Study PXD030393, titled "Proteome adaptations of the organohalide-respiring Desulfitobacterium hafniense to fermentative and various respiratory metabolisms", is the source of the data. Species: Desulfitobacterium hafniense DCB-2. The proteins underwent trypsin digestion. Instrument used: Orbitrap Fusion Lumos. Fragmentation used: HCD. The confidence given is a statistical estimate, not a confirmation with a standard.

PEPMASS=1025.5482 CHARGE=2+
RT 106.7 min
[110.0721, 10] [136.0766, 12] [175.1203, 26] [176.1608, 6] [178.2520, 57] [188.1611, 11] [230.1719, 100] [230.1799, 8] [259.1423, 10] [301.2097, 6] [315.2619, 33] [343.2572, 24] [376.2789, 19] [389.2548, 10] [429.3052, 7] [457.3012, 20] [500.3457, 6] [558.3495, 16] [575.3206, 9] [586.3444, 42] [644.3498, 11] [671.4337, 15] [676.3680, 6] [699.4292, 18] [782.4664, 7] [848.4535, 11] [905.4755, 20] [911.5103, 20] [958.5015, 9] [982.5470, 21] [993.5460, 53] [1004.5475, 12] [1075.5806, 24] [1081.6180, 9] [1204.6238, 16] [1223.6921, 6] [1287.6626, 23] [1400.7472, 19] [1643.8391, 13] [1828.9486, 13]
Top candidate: (tmt)-INELM(ox)EAVAASTGEITR [high, 99%]
Mods: a TMT 6/10/11-plex tag on the N-terminus and oxidation on M5
Molecular formula: C83[13C]4H149N22[15N]O31S
Calculated mass: 2049.0615 Da
Precursor mass error: +9.9 ppm
Explained intensity: 77%
Backbone bonds with an ion: 12 of 16
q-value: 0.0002
From protein: Methyl-accepting chemotaxis sensory transducer with Cache sensor (Dhaf_3478, B8FQ35)
Peak labels:
m/z 175.1203: y1
m/z 389.2548: y3
m/z 575.3206: y5
m/z 676.3680: y6
m/z 905.4755: y9
m/z 1004.5475: y10
m/z 1075.5806: y11
m/z 1204.6238: y12
m/z 343.2572: b1
m/z 457.3012: b2
m/z 586.3444: b3
m/z 699.4292: b4
m/z 259.1423: y2-17
m/z 1287.6626: y13-64
m/z 1400.7472: y14-64
m/z 782.4664: b5-64
m/z 911.5103: b6-64
m/z 982.5470: b7-64
m/z 1081.6180: b8-64
m/z 1223.6921: b10-64
m/z 1643.8391: b14-18
m/z 315.2619: a1
m/z 429.3052: a2
m/z 558.3495: a3
m/z 671.4337: a4
m/z 993.5460: precursor-64^2+
m/z 230.1719: cleaved tag